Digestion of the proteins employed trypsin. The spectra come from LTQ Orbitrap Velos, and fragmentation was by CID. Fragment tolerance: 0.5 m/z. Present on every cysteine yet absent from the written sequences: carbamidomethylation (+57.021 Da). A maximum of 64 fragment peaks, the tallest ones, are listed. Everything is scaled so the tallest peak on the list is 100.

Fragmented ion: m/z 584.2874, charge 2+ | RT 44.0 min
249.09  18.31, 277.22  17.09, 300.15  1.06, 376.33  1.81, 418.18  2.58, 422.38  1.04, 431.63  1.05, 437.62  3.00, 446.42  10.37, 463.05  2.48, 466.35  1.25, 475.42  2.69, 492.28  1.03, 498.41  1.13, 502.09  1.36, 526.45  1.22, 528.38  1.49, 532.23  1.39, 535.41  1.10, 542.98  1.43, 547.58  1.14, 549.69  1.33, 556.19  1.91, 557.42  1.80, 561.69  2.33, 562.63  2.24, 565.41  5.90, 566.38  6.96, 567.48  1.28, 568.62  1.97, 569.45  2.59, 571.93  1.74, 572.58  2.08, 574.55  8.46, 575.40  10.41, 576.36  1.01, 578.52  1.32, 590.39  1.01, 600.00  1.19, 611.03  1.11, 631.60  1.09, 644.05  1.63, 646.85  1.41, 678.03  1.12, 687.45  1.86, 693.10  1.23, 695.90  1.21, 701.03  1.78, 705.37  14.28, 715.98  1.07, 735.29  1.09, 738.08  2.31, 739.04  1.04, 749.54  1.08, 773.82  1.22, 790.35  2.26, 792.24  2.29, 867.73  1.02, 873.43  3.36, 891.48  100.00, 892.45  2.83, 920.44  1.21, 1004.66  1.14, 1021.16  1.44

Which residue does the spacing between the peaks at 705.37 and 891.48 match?
The interval measures 186.11 and matches tryptophan (W), residue mass 186.08.

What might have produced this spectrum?
YLWDDVQTK
How sure: confident, 99%

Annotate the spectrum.
249.09 (a2), 277.22 (b2), 446.42 (y7 2+), 463.05 (b3), 475.42 (y4), 575.40 (precursor-H2O 2+), 705.37 (y6), 792.24 (b6), 873.43 (y7-H2O), 891.48 (y7)

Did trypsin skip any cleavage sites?
None present.

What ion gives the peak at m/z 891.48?
The ion at m/z 891.48 is y7, corresponding to the last 7 residues (WDDVQTK), charge 1+.